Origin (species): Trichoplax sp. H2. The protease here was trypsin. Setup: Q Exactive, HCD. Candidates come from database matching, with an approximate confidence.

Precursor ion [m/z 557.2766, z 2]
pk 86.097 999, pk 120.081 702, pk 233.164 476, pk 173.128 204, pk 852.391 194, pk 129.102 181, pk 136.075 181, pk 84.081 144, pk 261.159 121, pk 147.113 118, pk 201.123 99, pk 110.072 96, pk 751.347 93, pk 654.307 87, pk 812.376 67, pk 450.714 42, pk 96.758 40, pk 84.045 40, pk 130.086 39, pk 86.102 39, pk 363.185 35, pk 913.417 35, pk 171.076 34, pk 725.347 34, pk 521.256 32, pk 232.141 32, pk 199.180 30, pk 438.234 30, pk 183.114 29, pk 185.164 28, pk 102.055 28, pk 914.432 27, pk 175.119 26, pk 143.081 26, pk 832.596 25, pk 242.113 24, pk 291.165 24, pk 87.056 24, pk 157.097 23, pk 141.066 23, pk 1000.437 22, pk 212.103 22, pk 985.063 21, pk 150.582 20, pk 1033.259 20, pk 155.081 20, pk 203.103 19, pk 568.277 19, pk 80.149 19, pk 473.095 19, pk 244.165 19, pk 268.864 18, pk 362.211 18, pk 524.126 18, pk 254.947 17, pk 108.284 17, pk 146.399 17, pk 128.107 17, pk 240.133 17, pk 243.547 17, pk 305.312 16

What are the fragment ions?
immonium E-H2O at 84.045, immonium K-NH3 at 84.081, immonium L/I at 86.097, immonium E at 102.055, immonium F at 120.081, y1-H2O at 129.102, y1-NH3 at 130.086, y1 at 147.113, a2 at 173.128, b2-H2O at 183.114, b2 at 201.123, y3 at 291.165, y4 at 438.234, y6 at 654.307, y7 at 725.347, y8 at 812.376, y9 at 913.417

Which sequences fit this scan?
ISTSASEFSGK - 98%